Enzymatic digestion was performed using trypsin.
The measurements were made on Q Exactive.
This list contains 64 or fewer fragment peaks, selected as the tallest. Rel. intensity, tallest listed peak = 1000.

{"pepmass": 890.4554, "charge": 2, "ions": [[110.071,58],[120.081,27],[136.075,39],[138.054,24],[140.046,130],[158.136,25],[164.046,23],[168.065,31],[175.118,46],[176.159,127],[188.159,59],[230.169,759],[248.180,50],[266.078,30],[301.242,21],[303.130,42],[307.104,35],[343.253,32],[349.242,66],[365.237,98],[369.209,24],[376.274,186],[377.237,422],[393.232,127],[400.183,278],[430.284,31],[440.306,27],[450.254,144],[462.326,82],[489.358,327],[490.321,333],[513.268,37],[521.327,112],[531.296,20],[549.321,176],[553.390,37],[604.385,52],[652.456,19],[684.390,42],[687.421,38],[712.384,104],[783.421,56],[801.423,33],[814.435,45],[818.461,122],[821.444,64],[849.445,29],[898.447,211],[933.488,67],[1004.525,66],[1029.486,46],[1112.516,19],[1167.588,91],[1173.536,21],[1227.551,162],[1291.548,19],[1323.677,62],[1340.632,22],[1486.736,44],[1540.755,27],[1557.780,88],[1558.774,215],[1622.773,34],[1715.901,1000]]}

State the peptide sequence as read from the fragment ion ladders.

With m/z 890.4554 and charge 2+, the precursor has a neutral mass of 1778.896 Da.

y series, read from the C-terminus, beginning at water plus a proton (19.018):
y1 376.274: +357.256 = K(+229.16)
y2 489.358: +113.084 = L/I
y3 604.385: +115.027 = D
Between the last y ion and the whole peptide (MH+): 1175.52 = unidentified residues

b series read N-terminus first; origin at a proton (1.007):
b1 393.232: +392.225 = Y with the terminal +229.16
b2 450.254: +57.022 = G
b3 549.321: +99.067 = V
b4 712.384: +163.063 = Y
b5 783.421: +71.037 = A
b6 898.447: +115.026 = D
b7 1029.486: +131.039 = M
b9 1291.548: +262.062 = a gap (could be D + M(+15.99), or M + M, in either order)
Gap between the last b ion and the whole peptide (MH+, less water): 470.34 = a gap (could be K(+229.16) + L/I, in either order)

The complement of y 604.385 lies 147.04 from b 1029.486: M(+15.99)

This spectrum was matched to [TMT6plex]-YGVYADMM[Oxidation]DLK[TMT6plex], which has a computed mass of 1778.899 Da. Note that the steps do not separate L from I.

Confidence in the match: good
What each peak is: 376.274 (y1) | 489.358 (y2) | 604.385 (y3) | 393.232 (b1) | 450.254 (b2) | 549.321 (b3) | 712.384 (b4) | 783.421 (b5) | 898.447 (b6) | 1029.486 (b7) | 1291.548 (b9) | 687.421 (y4-CH4SO) | 818.461 (y5-CH4SO) | 933.488 (y6-CH4SO) | 1004.525 (y7-CH4SO) | 1167.588 (y8-CH4SO) | 1323.677 (y10-CH4SO) | 1227.551 (b9-CH4SO) | 1340.632 (b10-CH4SO) | 365.237 (a1) | 521.327 (a3) | 684.390 (a4) | 136.075 (imm Y) | 230.169 (tag ion)